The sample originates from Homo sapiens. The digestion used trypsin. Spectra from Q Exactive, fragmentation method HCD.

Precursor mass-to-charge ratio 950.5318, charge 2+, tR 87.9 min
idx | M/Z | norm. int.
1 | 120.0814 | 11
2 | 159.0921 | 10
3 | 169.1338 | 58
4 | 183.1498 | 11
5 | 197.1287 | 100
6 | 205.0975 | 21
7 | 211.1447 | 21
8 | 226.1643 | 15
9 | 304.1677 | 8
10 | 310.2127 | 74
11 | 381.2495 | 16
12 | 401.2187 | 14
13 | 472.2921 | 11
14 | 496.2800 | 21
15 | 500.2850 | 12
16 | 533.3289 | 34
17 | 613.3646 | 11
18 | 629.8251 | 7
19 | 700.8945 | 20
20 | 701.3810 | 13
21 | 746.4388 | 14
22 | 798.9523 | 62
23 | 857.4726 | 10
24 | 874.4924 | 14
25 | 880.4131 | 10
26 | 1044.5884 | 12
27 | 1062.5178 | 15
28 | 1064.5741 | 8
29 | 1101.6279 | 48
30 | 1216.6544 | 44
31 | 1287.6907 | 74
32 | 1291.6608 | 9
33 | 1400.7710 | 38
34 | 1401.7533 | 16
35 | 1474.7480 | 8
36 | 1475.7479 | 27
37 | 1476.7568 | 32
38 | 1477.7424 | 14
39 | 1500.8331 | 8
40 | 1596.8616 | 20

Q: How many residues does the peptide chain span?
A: 19 amino acid residues.

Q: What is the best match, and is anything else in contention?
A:
1. FGVPVIADGGIQNVGHIAK[Label:13C(6)15N(2)] 99%

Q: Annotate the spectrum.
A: immonium F at 120.08, internal VP-CO at 169.13, internal VP at 197.13, b2 at 205.10, y2 at 226.16, b3 at 304.17, internal PVI at 310.21, internal PVIA at 381.25, b4 at 401.22, a5 at 472.29, internal PVIAD at 496.28, b5 at 500.29, y5 at 533.33, b6 at 613.36, y14^2 at 700.89, y7 at 746.44, y16^2 at 798.95, y8-NH3 at 857.47, y8 at 874.49, y11 at 1101.63, y12 at 1216.65, y13 at 1287.69, y14 at 1400.77

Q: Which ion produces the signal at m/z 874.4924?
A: Ion y8 is the peak at m/z 874.4924: the last 8 residues (QNVGHIAK), charge 1+.